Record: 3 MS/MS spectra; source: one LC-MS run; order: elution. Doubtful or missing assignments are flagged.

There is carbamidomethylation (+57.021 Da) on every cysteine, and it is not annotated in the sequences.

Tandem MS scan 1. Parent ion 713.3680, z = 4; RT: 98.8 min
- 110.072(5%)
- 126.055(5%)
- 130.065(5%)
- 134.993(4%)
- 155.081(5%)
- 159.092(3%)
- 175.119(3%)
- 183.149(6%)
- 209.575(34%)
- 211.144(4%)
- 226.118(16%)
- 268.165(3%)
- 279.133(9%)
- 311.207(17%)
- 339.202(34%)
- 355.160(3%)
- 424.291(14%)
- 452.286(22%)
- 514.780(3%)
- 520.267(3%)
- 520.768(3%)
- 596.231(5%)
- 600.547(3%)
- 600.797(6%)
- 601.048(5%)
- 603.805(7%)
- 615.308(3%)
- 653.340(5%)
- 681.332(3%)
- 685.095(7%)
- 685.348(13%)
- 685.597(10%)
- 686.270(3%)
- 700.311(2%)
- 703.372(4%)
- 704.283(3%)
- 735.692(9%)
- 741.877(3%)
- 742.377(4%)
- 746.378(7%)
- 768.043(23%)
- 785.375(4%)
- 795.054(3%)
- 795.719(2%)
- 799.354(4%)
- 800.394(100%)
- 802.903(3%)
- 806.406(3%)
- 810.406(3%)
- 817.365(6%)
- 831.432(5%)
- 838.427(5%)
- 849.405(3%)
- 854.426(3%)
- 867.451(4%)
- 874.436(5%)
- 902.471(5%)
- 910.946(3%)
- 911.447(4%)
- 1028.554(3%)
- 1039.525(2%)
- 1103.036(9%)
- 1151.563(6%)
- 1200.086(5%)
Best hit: LPGAIPPPMSAAHQLQAMHAQSAELQR [high, 99%]
Peaks accounted for:
* 800.39 = y22+++
* 339.20 = b4
* 768.04 = y21+++
* 452.29 = b5
* 311.21 = a4
* 226.12 = PGA internal
* 424.29 = a5
* 685.35 = y26++++ M+1
* 685.60 = y26++++ M+2
* 1103.04 = y20++
* 735.69 = y20+++
* 685.10 = y26++++
* 183.15 = a2
* 1151.56 = y21++
* 902.47 = y8
* 1200.09 = y22++
* 874.44 = y15++
* 110.07 = imm. H
* 831.43 = y7
* 155.08 = PG internal
* 211.14 = b2
* 742.38 = y13++ M+1
* 703.37 = y6
* 520.77 = y9++ M+1
* 741.88 = y13++
* 520.27 = y9++
* 175.12 = y1
* 268.17 = b3
* 1039.53 = y9

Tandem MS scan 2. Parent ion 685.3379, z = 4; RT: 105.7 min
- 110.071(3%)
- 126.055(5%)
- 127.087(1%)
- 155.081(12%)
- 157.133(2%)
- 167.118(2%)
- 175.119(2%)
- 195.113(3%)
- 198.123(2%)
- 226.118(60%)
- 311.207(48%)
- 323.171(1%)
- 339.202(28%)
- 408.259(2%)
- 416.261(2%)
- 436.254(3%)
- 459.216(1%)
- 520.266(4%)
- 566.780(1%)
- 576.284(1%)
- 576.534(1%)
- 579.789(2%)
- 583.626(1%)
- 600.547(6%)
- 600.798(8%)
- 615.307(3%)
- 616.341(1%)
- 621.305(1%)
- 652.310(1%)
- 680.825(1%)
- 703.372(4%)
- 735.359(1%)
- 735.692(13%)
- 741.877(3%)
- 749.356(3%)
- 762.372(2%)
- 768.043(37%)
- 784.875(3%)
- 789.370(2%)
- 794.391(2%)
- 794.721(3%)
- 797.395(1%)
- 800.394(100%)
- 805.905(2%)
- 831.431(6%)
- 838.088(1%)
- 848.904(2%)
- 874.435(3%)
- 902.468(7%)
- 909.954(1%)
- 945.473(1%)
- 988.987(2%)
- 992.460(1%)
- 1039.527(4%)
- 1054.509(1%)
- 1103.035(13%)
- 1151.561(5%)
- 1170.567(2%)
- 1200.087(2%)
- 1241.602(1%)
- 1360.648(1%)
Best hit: PGAIPPPMSAAHQLQAMHAQSAELQR via the M+1 peak [fairly high, 90%]
Peaks accounted for:
* 800.39 = y22+++
* 226.12 = b3
* 311.21 = a4
* 768.04 = y21+++
* 339.20 = b4
* 735.69 = y20+++
* 1103.04 = y20++
* 155.08 = b2
* 902.47 = y8
* 831.43 = y7
* 1151.56 = y21++
* 1039.53 = y9
* 703.37 = y6
* 520.27 = y9++
* 874.44 = y15++
* 436.25 = b5
* 195.11 = PP internal
* 741.88 = y13++
* 110.07 = imm. H
* 198.12 = a3
* 805.91 = y14++
* 988.99 = y18++
* 416.26 = y3
* 408.26 = a5
* 175.12 = y1
* 1200.09 = y22++
* 1170.57 = y10
* 167.12 = PP-CO internal
* 909.95 = y16++
* 838.09 = y23+++
* 127.09 = a2
* 945.47 = y17++
* 1241.60 = y11
* 616.34 = y5
* 621.31 = y11++
* 1054.51 = y19++
* 797.40 = y14-NH3++

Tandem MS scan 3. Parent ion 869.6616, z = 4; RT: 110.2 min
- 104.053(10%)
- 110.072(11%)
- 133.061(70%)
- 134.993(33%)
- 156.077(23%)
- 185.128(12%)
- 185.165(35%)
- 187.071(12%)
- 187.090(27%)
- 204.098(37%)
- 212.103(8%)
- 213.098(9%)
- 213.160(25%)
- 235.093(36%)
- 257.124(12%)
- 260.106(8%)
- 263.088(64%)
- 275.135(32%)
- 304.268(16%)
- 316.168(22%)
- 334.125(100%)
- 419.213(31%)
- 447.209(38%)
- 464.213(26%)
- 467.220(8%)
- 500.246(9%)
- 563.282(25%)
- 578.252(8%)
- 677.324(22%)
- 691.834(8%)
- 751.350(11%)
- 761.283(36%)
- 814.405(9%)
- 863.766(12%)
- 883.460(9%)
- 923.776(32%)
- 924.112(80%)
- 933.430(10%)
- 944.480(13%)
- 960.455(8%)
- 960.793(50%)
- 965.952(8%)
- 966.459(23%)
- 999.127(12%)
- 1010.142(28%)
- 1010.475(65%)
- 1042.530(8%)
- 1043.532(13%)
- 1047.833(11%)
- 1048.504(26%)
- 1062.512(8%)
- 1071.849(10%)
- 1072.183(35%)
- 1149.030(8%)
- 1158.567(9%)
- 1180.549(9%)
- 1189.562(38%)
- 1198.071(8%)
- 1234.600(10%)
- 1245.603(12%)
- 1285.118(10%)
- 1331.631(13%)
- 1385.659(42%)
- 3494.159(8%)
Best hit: MMALMQGGSTGSLSLHN(+0.98)TFQHSSSGLQSVSSLGH [low, 45%]; alternatively MMALMQGGSTGSLSLHNTFQ(+0.98)HSSSGLQSVSSLGH [very low, 30%]; alternatively MMALMQGGSTGSLSLHNTFQHSSSGLQSVSSLGH via the M+1 peak [very low, 15%]
Peaks accounted for (top candidate):
* 334.13 = b3
* 924.11 = y28+++
* 1010.48 = y30+++
* 263.09 = b2
* 1385.66 = y28++
* 447.21 = b4
* 235.09 = a2
* 1072.18 = y32+++ M+1
* 419.21 = a4
* 156.08 = y1
* 316.17 = MAL internal
* 1331.63 = b26++
* 1245.60 = y13
* 110.07 = imm. H
* 104.05 = imm. M
* 1234.60 = y24++
* 1071.85 = y32+++
* 1285.12 = y25++
* 1158.57 = y12
* 213.10 = y2
* 814.41 = y8
* 500.25 = y5
* 691.83 = y14++
* 1062.51 = y20++
* 578.25 = b5

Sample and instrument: The sample originates from Homo sapiens. The study maps SUMOylation sites across the human proteome with a K0-SUMO enrichment strategy and examines co-modification with phosphorylation. U2OS cells were analysed in four replicates under control conditions and, as indicated by the CI label, after inhibition of cyclin-dependent kinases. Each sample was measured unfractionated and as seven fractions. Precursors were fragmented using HCD.